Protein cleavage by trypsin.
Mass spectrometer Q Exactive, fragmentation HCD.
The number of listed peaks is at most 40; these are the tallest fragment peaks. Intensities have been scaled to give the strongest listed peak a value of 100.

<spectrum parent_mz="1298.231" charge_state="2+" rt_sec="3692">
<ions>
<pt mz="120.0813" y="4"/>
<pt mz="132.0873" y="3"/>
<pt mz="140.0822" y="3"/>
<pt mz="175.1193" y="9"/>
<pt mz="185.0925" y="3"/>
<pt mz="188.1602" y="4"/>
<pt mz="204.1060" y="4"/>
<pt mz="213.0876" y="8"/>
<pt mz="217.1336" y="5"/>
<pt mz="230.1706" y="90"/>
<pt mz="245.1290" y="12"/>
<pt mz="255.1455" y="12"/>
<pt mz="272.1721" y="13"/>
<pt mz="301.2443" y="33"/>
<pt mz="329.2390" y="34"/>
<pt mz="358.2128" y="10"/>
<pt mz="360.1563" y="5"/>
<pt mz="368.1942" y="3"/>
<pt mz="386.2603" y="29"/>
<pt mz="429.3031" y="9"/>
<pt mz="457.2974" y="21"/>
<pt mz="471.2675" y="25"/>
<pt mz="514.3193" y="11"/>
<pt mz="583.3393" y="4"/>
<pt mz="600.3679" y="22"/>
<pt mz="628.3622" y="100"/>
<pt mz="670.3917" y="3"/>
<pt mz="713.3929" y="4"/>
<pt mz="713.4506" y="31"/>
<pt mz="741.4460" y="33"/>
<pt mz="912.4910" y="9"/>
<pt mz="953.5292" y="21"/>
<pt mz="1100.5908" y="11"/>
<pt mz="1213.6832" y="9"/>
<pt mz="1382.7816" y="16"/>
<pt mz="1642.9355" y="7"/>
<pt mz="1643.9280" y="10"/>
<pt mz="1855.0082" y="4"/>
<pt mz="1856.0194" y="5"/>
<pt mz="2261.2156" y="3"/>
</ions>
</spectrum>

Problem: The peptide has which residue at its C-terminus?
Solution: R, arginine.

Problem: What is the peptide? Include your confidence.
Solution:
  [TMT6plex]-VGAGNLPDFLPFLLAQIEAQPR, probability 99%

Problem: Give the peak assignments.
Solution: 120.0813 [imm. F], 175.1193 [y1], 185.0925 [int(PD-28)], 213.0876 [int(PD)], 217.1336 [int(PF-28)], 230.1706 [intact tag], 245.1290 [int(PF)], 255.1455 [y2-17], 272.1721 [y2], 301.2443 [a1], 329.2390 [b1], 358.2128 [int(FLP)], 360.1563 [int(PDF)], 386.2603 [b2], 429.3031 [a3], 457.2974 [b3], 471.2675 [y4], 514.3193 [b4], 600.3679 [a5], 628.3622 [b5], 670.3917 [int(PFLLAQ)], 713.3929 [y6], 713.4506 [a6], 741.4460 [b6], 912.4910 [y8], 953.5292 [b8], 1100.5908 [b9], 1213.6832 [b10], 1382.7816 [y12], 1642.9355 [y14], 1643.9280 [y14+i], 1855.0082 [y16], 1856.0194 [y16+i]

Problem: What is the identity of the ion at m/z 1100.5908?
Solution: Peak m/z 1100.5908 -> b9: the first 9 residues (VGAGNLPDF), charge 1+.

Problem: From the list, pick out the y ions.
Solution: y1, y2, y4, y6, y8, y12, y14 and y16.

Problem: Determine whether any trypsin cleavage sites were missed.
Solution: It has none.

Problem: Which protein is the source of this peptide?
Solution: Cullin-associated NEDD8-dissociated protein 2 (Cand2, Q6ZQ73), residues 887 to 908.